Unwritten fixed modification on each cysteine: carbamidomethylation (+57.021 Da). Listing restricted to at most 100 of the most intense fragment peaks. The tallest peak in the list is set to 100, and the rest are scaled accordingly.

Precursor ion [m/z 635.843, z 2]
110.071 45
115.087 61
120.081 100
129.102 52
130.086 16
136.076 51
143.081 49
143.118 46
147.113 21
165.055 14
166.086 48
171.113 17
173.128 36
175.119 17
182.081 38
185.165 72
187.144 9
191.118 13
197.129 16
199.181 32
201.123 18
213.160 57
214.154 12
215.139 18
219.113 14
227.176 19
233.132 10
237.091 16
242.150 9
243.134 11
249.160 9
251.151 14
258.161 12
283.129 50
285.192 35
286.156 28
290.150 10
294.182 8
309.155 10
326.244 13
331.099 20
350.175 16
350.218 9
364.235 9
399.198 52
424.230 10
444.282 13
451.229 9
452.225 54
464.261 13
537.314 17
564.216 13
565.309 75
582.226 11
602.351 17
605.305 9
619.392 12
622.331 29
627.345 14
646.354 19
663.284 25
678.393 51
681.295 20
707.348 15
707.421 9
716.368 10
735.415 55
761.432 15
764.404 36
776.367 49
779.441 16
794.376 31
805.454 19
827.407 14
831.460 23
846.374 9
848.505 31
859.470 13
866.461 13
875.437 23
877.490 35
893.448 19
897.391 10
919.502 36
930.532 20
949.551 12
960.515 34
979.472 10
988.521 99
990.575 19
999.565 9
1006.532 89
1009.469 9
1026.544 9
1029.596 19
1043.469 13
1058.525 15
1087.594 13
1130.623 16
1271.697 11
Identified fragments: 166.086 y1 +F | 846.374 y8 | 1058.525 y10 +IV | 213.160 b2 +LV | 326.244 b3 +I | 619.392 b6 +VGH | 805.454 b8 +GE | 919.502 b9 +N | 1006.532 b10 +S | 988.521 b10-H2O | 1087.594 b11-H2O | 185.165 a2 | 110.071 imm. H | 120.081 imm. F
Peptide call: LVIVGHGENSVF (99%)
Mods: none
Theoretical neutral mass: 1269.6717 Da
Share of listed intensity explained: 25%
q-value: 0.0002
Cleavage: one end was not made by the enzyme

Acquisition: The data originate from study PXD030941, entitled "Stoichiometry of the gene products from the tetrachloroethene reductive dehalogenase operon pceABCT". Cleavage enzyme: trypsin. Acquired on Orbitrap Exploris 480.